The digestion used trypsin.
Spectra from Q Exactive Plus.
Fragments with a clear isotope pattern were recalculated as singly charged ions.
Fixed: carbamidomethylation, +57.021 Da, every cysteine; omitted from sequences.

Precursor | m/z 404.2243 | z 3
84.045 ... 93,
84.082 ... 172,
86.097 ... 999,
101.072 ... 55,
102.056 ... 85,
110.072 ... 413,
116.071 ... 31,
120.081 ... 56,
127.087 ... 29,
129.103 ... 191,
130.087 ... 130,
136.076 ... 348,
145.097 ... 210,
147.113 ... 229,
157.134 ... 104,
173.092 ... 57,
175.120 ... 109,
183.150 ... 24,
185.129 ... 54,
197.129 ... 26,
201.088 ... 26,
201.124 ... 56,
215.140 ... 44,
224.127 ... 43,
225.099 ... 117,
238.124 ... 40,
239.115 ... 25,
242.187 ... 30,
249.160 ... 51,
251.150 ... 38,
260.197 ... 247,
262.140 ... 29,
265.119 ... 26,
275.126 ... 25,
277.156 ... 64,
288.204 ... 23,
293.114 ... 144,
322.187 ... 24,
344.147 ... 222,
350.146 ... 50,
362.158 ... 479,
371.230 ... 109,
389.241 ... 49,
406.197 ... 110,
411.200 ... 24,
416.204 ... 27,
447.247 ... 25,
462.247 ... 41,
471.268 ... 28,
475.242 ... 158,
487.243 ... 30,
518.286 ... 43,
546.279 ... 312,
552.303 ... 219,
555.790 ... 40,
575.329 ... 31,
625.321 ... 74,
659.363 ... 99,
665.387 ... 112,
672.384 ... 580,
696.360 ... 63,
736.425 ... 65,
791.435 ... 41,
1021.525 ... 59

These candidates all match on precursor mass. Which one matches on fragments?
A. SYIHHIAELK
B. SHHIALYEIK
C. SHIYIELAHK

It is B, SHHIALYEIK.

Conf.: very strong
Fragment matches: 84.045 (imm. E-H2O) | 84.082 (imm. K-NH3) | 86.097 (imm. L/I) | 102.056 (imm. E) | 110.072 (imm. H) | 129.103 (y1-H2O) | 130.087 (y1-NH3) | 136.076 (imm. Y) | 147.113 (y1) | 157.134 (internal IA-CO) | 185.129 (internal IA) | 225.099 (b2) | 238.124 (b4++) | 242.187 (y2-H2O) | 249.160 (internal LY-CO) | 251.150 (internal HI) | 260.197 (y2) | 265.119 (internal YE-CO) | 275.126 (internal HH) | 277.156 (internal LY) | 293.114 (internal YE) | 322.187 (internal HIA) | 344.147 (b3-H2O) | 362.158 (b3) | 371.230 (y3-H2O) | 389.241 (y3) | 406.197 (internal LYE) | 447.247 (a4) | 475.242 (b4) | 518.286 (a5) | 546.279 (b5) | 552.303 (y4) | 659.363 (b6) | 665.387 (y5) | 736.425 (y6)